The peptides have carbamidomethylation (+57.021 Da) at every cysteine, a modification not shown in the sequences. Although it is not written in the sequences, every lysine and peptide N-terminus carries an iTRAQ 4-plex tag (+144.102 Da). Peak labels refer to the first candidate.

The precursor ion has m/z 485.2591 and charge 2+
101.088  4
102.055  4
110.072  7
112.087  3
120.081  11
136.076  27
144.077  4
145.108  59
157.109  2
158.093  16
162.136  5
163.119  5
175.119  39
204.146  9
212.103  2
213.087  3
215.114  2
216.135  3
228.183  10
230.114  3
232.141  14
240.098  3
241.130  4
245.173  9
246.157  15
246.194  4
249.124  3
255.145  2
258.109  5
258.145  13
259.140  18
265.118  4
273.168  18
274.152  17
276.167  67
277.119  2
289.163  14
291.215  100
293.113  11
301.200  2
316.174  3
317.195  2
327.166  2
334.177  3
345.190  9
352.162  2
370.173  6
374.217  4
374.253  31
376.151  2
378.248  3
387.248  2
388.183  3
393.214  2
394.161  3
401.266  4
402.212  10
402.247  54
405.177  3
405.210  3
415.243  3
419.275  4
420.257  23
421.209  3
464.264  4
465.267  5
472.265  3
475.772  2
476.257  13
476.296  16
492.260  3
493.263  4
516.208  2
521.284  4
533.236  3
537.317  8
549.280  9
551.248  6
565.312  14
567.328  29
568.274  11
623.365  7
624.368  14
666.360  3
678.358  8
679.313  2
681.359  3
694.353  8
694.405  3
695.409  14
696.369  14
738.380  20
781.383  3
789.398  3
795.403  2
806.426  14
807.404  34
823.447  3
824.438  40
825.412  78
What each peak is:
175.119  y1
276.167  y2
405.210  y3
568.274  y4
681.359  y5
738.380  y6
232.141  b1
289.163  b2
402.247  b3
565.312  b4
694.353  b5
795.403  b6
157.109  y1-H2O
158.093  y1-NH3
259.140  y2-NH3
388.183  y3-NH3
551.248  y4-NH3
204.146  a1
374.253  a3
537.317  a4
666.360  a5
476.257  parent-H2O++
334.177  internal GIY
376.151  internal YET-H2O
394.161  internal YET
102.055  imm E
112.087  imm R-NH3
136.076  imm Y
145.108  tag ion
Sequence: SGIYETR (confidence 99%)
Mods: only the fixed ones
Chemical formula: C39[13C]3H68N11[15N]O14
Calculated mass: 968.5049 Da
Error: -1.3 ppm
Matched intensity: 40%

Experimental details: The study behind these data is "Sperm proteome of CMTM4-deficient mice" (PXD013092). The origin of the sample is Mus musculus. The protease used was trypsin. Instrument for these spectra: Q Exactive.